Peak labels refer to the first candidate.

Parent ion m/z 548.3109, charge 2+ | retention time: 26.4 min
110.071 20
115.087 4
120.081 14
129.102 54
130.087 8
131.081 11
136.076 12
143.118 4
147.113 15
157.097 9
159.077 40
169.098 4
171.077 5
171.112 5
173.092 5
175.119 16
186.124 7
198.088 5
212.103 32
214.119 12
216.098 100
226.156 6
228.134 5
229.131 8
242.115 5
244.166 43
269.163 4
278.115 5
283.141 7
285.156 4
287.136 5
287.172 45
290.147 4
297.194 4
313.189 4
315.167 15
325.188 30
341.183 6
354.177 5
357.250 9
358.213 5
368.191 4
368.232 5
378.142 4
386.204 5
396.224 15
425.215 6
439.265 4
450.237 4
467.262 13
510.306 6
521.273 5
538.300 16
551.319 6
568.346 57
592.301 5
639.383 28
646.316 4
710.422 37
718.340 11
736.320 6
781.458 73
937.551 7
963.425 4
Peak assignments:
m/z 129.10: y(1)-H2O
m/z 130.09: y(1)-NH3
m/z 131.08: a(2)
m/z 143.12: internal VA-CO
m/z 147.11: y(1)
m/z 157.10: internal GV
m/z 159.08: b(2)
m/z 169.10: internal AP
m/z 171.11: internal VA
m/z 198.09: b(3)-H2O
m/z 212.10: internal PN
m/z 214.12: internal GGV
m/z 216.10: b(3)
m/z 226.16: y(2)-H2O
m/z 228.13: internal NL
m/z 244.17: y(2)
m/z 283.14: internal APN
m/z 285.16: internal GGVA
m/z 287.17: a(4)
m/z 313.19: internal VAAA
m/z 315.17: b(4)
m/z 325.19: internal PNL
m/z 354.18: internal AAPN
m/z 357.25: y(3)
m/z 368.19: b(5)-H2O
m/z 386.20: b(5)
m/z 396.22: internal APNL
m/z 551.32: y(5)-NH3
m/z 568.35: y(5)
m/z 639.38: y(6)
m/z 710.42: y(7)
m/z 781.46: y(8)
m/z 937.55: y(10)
Suggested sequence: TGGVAAAPNLPK
How sure: very high
Alternatives: none
Modified residues: none | Elemental formula: C48H82N14O15 | Bond coverage: 9 of 11 | Measured neutral mass: 1094.607 Da | Residues the ladder does not order: T1-G2, P8-N9

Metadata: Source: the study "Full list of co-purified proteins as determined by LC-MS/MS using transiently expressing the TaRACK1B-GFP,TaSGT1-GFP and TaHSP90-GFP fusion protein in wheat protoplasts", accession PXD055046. The sample was sourced from Triticum aestivum. The digest was prepared with trypsin. Fragmentation type: HCD.